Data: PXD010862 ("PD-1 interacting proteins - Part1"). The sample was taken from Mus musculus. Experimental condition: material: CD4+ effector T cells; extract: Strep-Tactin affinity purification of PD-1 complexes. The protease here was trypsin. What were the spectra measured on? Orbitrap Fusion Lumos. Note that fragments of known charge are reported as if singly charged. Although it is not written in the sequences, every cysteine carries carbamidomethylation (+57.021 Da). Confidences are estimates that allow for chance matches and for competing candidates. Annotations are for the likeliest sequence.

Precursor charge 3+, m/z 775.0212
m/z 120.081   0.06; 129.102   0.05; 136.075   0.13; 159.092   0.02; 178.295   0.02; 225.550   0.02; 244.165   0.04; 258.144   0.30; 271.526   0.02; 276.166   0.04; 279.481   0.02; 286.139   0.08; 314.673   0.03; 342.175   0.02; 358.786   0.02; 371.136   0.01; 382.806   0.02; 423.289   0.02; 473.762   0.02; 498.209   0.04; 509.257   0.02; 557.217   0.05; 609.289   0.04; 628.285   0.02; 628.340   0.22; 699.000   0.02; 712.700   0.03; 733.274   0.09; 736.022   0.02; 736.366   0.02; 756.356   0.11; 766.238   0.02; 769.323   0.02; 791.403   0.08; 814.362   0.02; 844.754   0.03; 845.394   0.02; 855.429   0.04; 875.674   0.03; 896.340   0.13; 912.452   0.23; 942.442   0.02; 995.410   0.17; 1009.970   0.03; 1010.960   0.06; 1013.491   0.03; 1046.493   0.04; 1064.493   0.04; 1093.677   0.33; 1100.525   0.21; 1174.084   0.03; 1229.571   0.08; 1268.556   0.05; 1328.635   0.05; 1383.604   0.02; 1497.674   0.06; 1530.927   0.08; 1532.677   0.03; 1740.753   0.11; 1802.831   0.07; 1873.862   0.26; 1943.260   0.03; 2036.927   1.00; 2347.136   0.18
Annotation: y5 = 609.29, y6 +F = 756.36, y7 +V = 855.43, y8 +G = 912.45, y9 +T = 1013.49, y10 +S = 1100.53, y11 +E = 1229.57, y12 +V = 1328.64, b7 = 733.27, b8 +Y = 896.34, b9 +V = 995.41, y1-18 = 129.10, y2-18 = 258.14, immonium F = 120.08, immonium Y = 136.08, immonium W = 159.09
What it could be: {"W[Dioxidation]GEAGAEYVVESTGVFTTMEK": "80%"}
Measured neutral mass: 2322.042 Da